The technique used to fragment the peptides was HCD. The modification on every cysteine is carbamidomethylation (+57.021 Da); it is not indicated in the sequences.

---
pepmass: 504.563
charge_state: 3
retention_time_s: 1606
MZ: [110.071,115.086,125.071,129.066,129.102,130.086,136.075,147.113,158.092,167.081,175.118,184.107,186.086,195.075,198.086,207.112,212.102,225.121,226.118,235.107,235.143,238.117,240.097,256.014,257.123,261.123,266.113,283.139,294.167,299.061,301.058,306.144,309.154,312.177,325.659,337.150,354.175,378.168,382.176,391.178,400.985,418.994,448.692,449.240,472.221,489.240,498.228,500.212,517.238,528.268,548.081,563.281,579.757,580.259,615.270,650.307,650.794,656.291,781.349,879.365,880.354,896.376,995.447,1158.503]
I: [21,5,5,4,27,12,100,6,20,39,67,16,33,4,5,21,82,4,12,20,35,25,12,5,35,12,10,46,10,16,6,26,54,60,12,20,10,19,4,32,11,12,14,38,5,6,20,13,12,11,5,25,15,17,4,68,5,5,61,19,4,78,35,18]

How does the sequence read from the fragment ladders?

The precursor has m/z 504.563 and charge 3+, which gives a neutral mass of 1510.667 Da.

y series from the C-terminal end, starting value H2O + H+ (19.018):
y1 175.118: +156.100 = R
y2 312.177: +137.059 = H
y3 449.240: +137.063 = H
y4 563.281: +114.041 = N
y5 650.307: +87.026 = S
y6 781.349: +131.042 = M
y7 896.376: +115.027 = a mass that would fit D
y8 995.447: +99.071 = V
y9 1158.503: +163.056 = Y
MH+ exceeds the last y ion by 353.17, corresponding to a gap (residues unknown)

b fragments, read from the N-terminus, starting with one proton (1.007):
b2 212.102: +211.095 = possibly N + P (order not shown)
b3 283.139: +71.037 = A
b4 354.175: +71.036 = A
b5 517.238: +163.063 = Y

Putting the steps together: (211.095 Da)AAYV(115.027 Da)MSNHHR. This is not a full sequence.

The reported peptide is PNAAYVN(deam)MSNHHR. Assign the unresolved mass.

PN accounts for the 211.095 gap (calc. 211.096).
N(deam) accounts for the 115.027 gap (calc. 115.027).
Whole peptide: calculated 1510.674 Da, measured 1510.667.

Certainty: 99%
Interpreted peaks: 136.075 Y immonium | 212.102 b2 | 896.376 y7 | 650.307 y5 | 175.118 y1 | 781.349 y6 | 312.177 y2 | 283.139 b3 | 449.240 y3 | 257.123 internal NAA | 995.447 y8 | 186.086 internal NA | 391.178 y6++ | 306.144 internal AAY | 563.281 y4 | 110.071 H immonium | 207.112 internal AY-CO | 158.092 y1-NH3 | 337.150 b4-NH3 | 498.228 y8++ | 235.107 internal AY | 378.168 internal YVN(deam) | 1158.503 y9 | 580.259 y9++ isotope | 184.107 a2 | 579.757 y9++ | 448.692 y7++ | 500.212 b5-NH3 | 325.659 y5++ | 517.238 b5 | 354.175 b4 | 266.113 b3-NH3 | 294.167 y2-H2O | 650.794 y11++ | 195.075 b2-NH3 | 225.121 y3++ | 382.176 y6-H2O++ | 615.270 y10++